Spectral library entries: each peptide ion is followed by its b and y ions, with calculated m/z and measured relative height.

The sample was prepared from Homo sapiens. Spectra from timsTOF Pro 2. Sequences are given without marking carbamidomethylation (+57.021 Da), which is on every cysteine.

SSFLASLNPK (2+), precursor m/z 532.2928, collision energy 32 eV
(244.17,667) (y2)
(322.14,78) (b3)
(358.21,450) (y3)
(435.22,357) (b4)
(506.26,395) (b5)
(558.32,582) (y5)
(629.36,1000) (y6)
(742.45,426) (y7)
(889.51,395) (y8)
(976.55,310) (y9)

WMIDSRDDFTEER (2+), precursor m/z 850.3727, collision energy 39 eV
(304.16,290) (y2)
(534.25,684) (y4)
(681.32,1000) (y5)
(796.35,290) (y6)
(1019.43,263) (b8)
(1154.51,921) (y9)
(1396.58,553) (b11)

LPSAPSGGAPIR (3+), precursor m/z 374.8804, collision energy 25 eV
(175.12,453) (y1)
(211.14,337) (b2)
(385.26,232) (y3)
(413.23,1000) (y9(2+))
(570.34,126) (y6)
(825.46,411) (y9)

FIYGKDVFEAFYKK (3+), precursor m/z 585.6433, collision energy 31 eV
(261.16,1000) (b2)
(275.21,264) (y2)
(412.22,110) (b7(2+))
(438.27,319) (y3)
(516.28,264) (y8(2+))
(585.34,494) (y4)
(585.80,110) (b10(2+))
(609.34,220) (b5)
(637.84,527) (y10(2+))
(656.38,110) (y5)
(666.35,231) (y11(2+))
(724.37,121) (b6)
(747.89,264) (y12(2+))
(785.42,121) (y6)
(823.43,132) (b7)
(1031.56,231) (y8)
(1146.58,275) (y9)

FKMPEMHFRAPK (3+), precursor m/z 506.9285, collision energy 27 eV
(244.17,516) (y2)
(443.74,807) (y7(2+))
(556.79,1000) (y9(2+))
(622.31,952) (y10(2+))
(886.47,210) (y7)
(1015.51,177) (y8)
(1112.57,403) (y9)

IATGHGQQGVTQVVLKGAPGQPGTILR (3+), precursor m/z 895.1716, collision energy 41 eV
(469.77,413) (y9(2+))
(475.25,475) (b10(2+))
(480.26,600) (b5)
(537.28,525) (b6)
(589.80,562) (b12(2+))
(597.85,413) (y12(2+))
(639.33,725) (b13(2+))
(654.39,1000) (y13(2+))
(656.41,300) (y6)
(665.34,300) (b7)
(688.87,750) (b14(2+))
(703.93,125) (y14(2+))
(793.40,300) (b8)
(837.97,513) (b17(2+))
(868.01,513) (y17(2+))
(873.49,575) (b18(2+))
(938.54,525) (y9)
(949.48,288) (b10)
(950.52,438) (b20(2+))
(1009.58,650) (y10)
(1066.60,125) (y11)
(1074.12,275) (y21(2+))
(1102.63,175) (y22(2+))
(1171.16,137) (y23(2+))
(1194.70,325) (y12)
(1277.66,137) (b13)
(1376.73,125) (b14)

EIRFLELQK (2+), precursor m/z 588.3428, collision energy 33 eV
(388.26,202) (y3)
(399.24,346) (b3)
(517.30,490) (y4)
(546.30,231) (b4)
(659.39,1000) (b5)
(777.45,452) (y6)
(788.43,577) (b6)
(901.51,202) (b7)
(1029.57,96) (b8)